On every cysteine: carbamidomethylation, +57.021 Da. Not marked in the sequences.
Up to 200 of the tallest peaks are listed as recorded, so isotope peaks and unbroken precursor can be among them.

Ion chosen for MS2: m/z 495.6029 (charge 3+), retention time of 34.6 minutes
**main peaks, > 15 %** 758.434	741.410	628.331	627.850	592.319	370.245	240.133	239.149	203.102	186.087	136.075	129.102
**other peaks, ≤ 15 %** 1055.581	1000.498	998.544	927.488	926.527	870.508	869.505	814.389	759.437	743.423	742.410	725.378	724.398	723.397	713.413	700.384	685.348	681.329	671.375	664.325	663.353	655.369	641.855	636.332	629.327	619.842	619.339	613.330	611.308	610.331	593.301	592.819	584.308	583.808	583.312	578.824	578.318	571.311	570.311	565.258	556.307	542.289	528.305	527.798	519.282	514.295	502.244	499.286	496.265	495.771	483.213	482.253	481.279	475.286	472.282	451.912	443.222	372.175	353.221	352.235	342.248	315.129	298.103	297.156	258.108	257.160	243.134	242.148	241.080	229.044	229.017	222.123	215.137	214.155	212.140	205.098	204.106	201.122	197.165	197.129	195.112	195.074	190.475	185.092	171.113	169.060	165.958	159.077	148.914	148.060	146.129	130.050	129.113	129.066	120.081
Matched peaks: 203.102 y2 | 257.160 b2 | 370.245 b3 | 499.286 b4 | 628.331 b5 | 741.410 b6 | 869.505 b7 | 926.527 b8 | 527.798 b9^2 | 592.319 b10^2 | 641.855 b11^2 | 185.092 y2-H2O | 239.149 b2-H2O | 240.133 b2-NH3 | 120.081 b2-H2O^2 | 352.235 b3-H2O | 353.221 b3-NH3 | 481.279 b4-H2O | 482.253 b4-NH3 | 611.308 b5-NH3 | 723.397 b6-H2O | 519.282 b9-NH3^2 | 583.312 b10-H2O^2 | 583.808 b10-NH3^2 | 342.248 a3 | 713.413 a6 | 186.087 int. GQ | 214.155 int. QI-CO | 215.137 int. IE-CO | 242.148 int. QI | 243.134 int. IE | 258.108 int. QE | 315.129 int. GQE | 372.175 int. IEE | 443.222 int. KGQE | 204.106 y2 13C | 528.305 b9^2 13C | 584.308 b10-NH3^2 13C | 592.819 b10^2 13C | 742.410 b6 13C | 870.508 b7 13C
Rank 1: KQIEELKGQEVSP, 99%
Elemental formula: C64H109N17O23; Theoretical neutral mass: 1483.7882 Da; Precursor mass error: -0.9 ppm; Bonds covered: 10 of 12; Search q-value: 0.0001

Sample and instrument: Species: Homo sapiens. The sample: material: frontal cortex; clinical group: Alzheimer's disease. The digest was prepared with Lys-N. The spectra come from Orbitrap Eclipse, and fragmentation was by HCD.